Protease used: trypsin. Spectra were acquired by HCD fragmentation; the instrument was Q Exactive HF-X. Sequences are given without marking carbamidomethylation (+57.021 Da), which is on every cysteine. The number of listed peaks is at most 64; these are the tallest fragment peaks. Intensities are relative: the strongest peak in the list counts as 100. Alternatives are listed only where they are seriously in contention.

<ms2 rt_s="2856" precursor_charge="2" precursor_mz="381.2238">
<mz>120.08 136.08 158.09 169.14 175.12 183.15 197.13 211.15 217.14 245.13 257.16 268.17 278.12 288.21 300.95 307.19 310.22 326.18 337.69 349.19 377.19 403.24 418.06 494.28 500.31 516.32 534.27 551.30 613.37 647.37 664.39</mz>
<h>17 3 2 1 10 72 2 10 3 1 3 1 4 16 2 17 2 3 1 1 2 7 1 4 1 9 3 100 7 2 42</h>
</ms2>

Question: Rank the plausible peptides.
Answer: PIGGYVR, probability 0.95

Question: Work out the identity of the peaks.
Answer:
551.30 y5
183.15 a2
664.39 y6
211.15 b2
175.12 y1
278.12 int GGY
494.28 y4
257.16 y2-NH3
534.27 y5-NH3
136.08 Imm-Y
158.09 y1-NH3
377.19 int GGYV
268.17 b3

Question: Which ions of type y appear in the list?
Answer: y1, y4, y5 and y6.